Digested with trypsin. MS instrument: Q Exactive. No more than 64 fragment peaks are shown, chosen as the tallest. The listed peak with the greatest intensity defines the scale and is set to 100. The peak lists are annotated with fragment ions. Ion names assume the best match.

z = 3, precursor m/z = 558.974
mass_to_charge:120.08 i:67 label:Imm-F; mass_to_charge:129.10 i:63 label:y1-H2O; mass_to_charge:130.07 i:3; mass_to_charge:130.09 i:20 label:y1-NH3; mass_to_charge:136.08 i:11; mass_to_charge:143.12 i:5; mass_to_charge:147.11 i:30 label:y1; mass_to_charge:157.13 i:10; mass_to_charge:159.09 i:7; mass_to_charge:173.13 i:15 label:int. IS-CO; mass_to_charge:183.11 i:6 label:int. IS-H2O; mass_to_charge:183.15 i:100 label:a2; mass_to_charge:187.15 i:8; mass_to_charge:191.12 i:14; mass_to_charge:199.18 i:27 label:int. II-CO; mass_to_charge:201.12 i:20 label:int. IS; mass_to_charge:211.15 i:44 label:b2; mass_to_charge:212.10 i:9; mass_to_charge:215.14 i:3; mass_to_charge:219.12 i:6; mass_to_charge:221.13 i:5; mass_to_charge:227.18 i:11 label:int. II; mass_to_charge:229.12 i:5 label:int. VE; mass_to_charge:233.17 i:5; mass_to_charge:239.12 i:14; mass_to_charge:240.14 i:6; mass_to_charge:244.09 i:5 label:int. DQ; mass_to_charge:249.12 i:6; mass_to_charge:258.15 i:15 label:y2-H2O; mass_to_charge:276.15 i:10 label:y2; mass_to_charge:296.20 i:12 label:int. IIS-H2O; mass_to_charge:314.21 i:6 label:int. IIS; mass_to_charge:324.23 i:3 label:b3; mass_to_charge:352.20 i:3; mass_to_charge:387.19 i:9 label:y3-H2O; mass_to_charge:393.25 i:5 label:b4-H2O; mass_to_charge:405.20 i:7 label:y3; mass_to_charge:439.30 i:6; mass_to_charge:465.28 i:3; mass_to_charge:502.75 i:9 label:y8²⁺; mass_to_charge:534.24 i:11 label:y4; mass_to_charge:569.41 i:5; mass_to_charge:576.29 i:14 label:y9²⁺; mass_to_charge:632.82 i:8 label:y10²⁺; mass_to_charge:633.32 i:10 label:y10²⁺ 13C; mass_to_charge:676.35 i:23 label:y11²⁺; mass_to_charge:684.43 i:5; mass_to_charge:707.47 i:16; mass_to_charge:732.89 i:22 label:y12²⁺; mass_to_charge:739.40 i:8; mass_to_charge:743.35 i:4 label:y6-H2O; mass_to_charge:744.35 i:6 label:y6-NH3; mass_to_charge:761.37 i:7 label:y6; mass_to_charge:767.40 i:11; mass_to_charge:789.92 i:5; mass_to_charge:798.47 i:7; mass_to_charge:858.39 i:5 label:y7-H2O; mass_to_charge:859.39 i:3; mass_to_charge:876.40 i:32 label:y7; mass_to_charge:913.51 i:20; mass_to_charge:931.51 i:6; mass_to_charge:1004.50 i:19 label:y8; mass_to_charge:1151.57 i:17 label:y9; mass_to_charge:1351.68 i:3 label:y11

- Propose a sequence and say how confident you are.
  PIISLFKDQVEEEK, probability 99%

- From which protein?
  Monodehydroascorbate reductase 2 (MDAR2, Q93WJ8), residues 264 to 277; number of other genes with the same peptide: 2.

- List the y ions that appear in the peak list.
  y1, y2, y3, y4, y6, y7, y8, y9, y10, y11 and y12.

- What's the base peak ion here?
  At m/z 183.15: a2, corresponding to the first 2 residues (PI), charge 1+, minus CO.